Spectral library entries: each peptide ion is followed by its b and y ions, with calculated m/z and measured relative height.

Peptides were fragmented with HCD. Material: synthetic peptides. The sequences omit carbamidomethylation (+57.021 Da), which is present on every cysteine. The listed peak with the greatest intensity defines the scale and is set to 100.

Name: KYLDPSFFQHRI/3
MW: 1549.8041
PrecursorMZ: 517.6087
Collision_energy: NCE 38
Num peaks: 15
132.1019 22 y1
213.1346 9 y3 2+
288.2030 31 y2
425.2619 77 y3
467.7483 8 y7 2+
516.2747 45 y8 2+
520.2766 58 b4
553.3205 85 y4
700.3889 100 y5
704.3614 17 b6
847.4573 53 y6
851.4298 14 b7
934.4894 60 y7
1031.5421 70 y8
1146.5691 16 y9

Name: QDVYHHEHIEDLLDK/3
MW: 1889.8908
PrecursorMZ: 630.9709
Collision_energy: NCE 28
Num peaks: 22
147.1128 71 y1
244.0928 44 b2
262.1397 71 y2
343.1612 20 b3
375.2238 17 y3
455.1961 7 b7 2+
488.3079 40 y4
491.7638 40 y8 2+
523.7256 9 b8 2+
556.2852 21 y9 2+
603.3348 25 y5
624.8146 100 y10 2+
702.3024 28 b11 2+
732.3774 55 y6
758.8444 9 b12 2+
774.8757 91 y12 2+
824.4099 77 y13 2+
845.4615 52 y7
872.8999 23 b14 2+
881.9234 66 y14 2+
982.5204 27 y8
1111.5630 9 y9

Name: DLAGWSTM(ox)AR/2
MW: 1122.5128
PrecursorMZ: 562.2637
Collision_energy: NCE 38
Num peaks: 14
175.1190 15 y1
229.1183 100 b2
246.1561 9 y2
300.1554 15 b3
357.1768 7 b4
384.1789 3 y6 2+
393.1915 5 y3
494.2391 17 y4
543.2562 1 b5
581.2712 63 y5
630.2882 1 b6
767.3505 11 y6
824.3719 32 y7
895.4091 18 y8

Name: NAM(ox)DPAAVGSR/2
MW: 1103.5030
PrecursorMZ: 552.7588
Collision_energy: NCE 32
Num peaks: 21
175.1190 2 y1
186.0873 11 b2
262.1510 2 y2
319.1725 17 y3
329.1876 14 y7 2+
333.1227 8 b3
386.7010 1 y8 2+
418.2408 12 y4
448.1497 6 b4
460.2187 4 y9 2+
489.2780 10 y5
495.7373 2 y10 2+
545.2025 1 b5
560.3151 8 y6
616.2396 1 b6
657.3679 100 y7
687.2767 1 b7
772.3948 34 y8
786.3451 1 b8
919.4302 16 y9
990.4673 1 y10

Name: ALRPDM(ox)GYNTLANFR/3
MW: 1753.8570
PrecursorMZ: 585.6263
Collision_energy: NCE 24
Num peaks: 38
175.1190 2 y1
185.1284 4 b2
218.6188 1 y3 2+
254.1373 1 y4 2+
277.1583 1 b5 2+
310.6794 6 y5 2+
322.1874 4 y2
341.2296 18 b3
350.6760 5 b6 2+
361.2032 4 y6 2+
379.1867 15 b7 2+
418.2247 3 y7 2+
436.2303 19 y3
460.7184 25 b8 2+
499.7563 1 y8 2+
507.2674 100 y4
517.7398 19 b9 2+
528.2671 1 y9 2+
553.3093 6 b5
568.2637 58 b10 2+
620.3515 49 y5
624.8057 6 b11 2+
660.3243 2 b12 2+
700.3447 7 b6
707.8246 3 y12 2+
717.3457 1 b13 2+
721.3992 28 y6
757.3661 26 b7
785.8752 4 y13 2+
790.8799 1 b14 2+
835.4421 35 y7
842.4172 1 y14 2+
920.4294 16 b8
998.5054 1 y8
1034.4724 8 b9
1055.5269 1 y9
1135.5200 7 b10
1248.6041 1 b11

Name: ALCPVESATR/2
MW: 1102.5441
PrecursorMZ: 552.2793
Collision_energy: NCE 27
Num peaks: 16
175.1190 2 y1
185.1284 8 b2
276.1666 1 y2
331.6770 1 y6 2+
345.1591 23 b3
347.2037 1 y3
380.2034 10 y7 2+
434.2358 7 y4
442.2119 1 b4
460.2187 64 y8 2+
516.7607 1 y9 2+
541.2803 1 b5
563.2784 8 y5
662.3468 5 y6
759.3995 100 y7
919.4302 19 y8